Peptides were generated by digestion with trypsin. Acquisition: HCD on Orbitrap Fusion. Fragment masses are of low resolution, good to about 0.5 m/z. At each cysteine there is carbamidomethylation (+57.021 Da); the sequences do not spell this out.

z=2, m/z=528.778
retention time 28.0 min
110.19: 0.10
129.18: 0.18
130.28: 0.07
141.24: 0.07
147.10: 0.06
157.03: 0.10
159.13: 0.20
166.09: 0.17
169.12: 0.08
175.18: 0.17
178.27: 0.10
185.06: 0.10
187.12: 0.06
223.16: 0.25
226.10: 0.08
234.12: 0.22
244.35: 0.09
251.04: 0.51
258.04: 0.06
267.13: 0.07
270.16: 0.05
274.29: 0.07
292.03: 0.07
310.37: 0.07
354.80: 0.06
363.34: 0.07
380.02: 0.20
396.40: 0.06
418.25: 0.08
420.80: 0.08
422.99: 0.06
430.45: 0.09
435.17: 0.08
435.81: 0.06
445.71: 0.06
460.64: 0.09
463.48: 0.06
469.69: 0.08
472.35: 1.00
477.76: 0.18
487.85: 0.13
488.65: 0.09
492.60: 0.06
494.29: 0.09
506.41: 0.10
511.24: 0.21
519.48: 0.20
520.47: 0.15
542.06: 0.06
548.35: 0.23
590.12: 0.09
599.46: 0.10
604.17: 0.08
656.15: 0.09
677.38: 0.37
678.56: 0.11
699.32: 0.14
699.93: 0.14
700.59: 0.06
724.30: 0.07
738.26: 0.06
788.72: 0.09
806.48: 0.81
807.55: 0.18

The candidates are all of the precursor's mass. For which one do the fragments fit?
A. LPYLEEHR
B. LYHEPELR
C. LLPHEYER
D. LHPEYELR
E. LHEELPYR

The answer is E, LHEELPYR. Looking at matched b and y ions, we get 2 for A, 3 for B, 3 for C, 5 for D and 9 for E.

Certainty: 99%
Fragment annotation: 175.18 (y1) | 435.17 (y3) | 548.35 (y4) | 677.38 (y5) | 806.48 (y6) | 472.35 (y7^2+) | 251.04 (b2) | 157.03 (y1-18) | 418.25 (y3-17) | 223.16 (a2) | 110.19 (imm H) | 678.56 (y5 isotope) | 807.55 (y6 isotope)